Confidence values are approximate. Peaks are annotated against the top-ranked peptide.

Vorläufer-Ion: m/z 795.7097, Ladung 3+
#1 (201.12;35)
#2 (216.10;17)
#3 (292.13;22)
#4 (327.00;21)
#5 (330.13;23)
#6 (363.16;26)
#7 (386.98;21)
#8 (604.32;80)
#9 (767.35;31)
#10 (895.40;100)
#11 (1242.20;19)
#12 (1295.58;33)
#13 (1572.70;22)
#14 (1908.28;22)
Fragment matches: 201.12 is b2 | 216.10 is TN internal | 292.13 is YQ internal | 330.13 is EEA internal | 363.16 is AYQ internal | 604.32 is y6 | 767.35 is y7 | 895.40 is y9 | 1295.58 is y13
Top hit: SLEEAVAYQVTNGQGAM(diox)PAFGGR
Confidence: low

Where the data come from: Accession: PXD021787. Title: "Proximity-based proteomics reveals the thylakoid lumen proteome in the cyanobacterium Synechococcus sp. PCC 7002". Organisms in this study: Synechococcus sp. and Picosynechococcus sp. PCC 7002. Experimental condition: strain: PCC 7002; material: cells; medium: A+ medium, 37 °C, continuous light; treatment: biotin-phenol 2.5 mM 30 min then H2O2 10 mM 1 min (APEX2 labelling); extract: streptavidin enrichment of biotinylated proteins, on-bead trypsin digest. Enzyme used for proteolysis: trypsin. These spectra were measured on Q Exactive HF-X. The peak lists were processed by MaxQuant, which moves fragments of known charge to their 1+ m/z.